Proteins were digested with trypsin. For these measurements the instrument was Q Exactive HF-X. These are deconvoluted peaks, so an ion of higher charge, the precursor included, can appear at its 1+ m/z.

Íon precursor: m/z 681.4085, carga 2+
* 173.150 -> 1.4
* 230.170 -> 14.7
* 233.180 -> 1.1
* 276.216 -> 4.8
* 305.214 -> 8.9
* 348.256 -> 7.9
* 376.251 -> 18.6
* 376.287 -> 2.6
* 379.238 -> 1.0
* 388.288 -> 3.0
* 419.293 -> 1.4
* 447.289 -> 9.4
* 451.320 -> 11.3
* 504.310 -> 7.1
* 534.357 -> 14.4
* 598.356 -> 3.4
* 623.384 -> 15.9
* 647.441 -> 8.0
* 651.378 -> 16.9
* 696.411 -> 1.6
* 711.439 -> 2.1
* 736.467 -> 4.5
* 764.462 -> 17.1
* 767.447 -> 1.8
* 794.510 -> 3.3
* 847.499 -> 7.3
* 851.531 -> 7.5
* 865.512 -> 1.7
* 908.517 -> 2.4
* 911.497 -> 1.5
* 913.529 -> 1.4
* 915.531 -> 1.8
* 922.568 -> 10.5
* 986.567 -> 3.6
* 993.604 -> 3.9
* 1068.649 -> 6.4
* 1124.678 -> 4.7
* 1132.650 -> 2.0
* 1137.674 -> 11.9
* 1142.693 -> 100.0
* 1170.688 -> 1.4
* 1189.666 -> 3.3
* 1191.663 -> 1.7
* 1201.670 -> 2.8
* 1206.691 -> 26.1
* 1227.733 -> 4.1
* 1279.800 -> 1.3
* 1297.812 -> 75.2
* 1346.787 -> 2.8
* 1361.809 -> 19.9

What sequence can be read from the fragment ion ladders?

The precursor m/z of 681.4085 at charge 2+ translates to a neutral mass of 1360.802 Da.

y-ion ladder, read starting at the C-terminus, from H2O plus a proton (19.018):
y1 451.320: +432.302 = K(+304.21)
y2 598.356: +147.036 = M(+15.99)
y3 711.439: +113.083 = L/I
y5 915.531: +204.092 = a gap (could be F + G, in either order)
y6 986.567: +71.036 = A
Remaining mass between the last y ion and MH+: 375.24 = A with the terminal +304.21

The b series goes from the N-terminus, and its starting value is a proton (1.007):
b1 376.251: +375.244 = A with the terminal +304.21
b2 447.289: +71.038 = A
b3 504.310: +57.021 = G
b4 651.378: +147.068 = F
b5 764.462: +113.084 = L/I
b6 911.497: +147.035 = M(+15.99)
Beyond the last b ion, up to the whole peptide (MH+, less water): 432.30 = K(+304.21)

The sequence assigned to this spectrum is (+304.21)-AAGFLM(+15.99)K(+304.21), and its computed mass is 1360.803 Da. The steps do not tell L from I, so the letters chosen there are not shown by the ladders.

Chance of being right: 99%
What each peak is: 451.320: y1, 598.356: y2, 711.439: y3, 915.531: y5, 986.567: y6, 376.251: b1, 447.289: b2, 504.310: b3, 651.378: b4, 764.462: b5, 911.497: b6, 534.357: y2-CH4SO, 647.441: y3-CH4SO, 794.510: y4-CH4SO, 851.531: y5-CH4SO, 922.568: y6-CH4SO, 847.499: b6-CH4SO, 348.256: a1, 419.293: a2, 623.384: a4, 736.467: a5, 1361.809: prec, 305.214: tag ion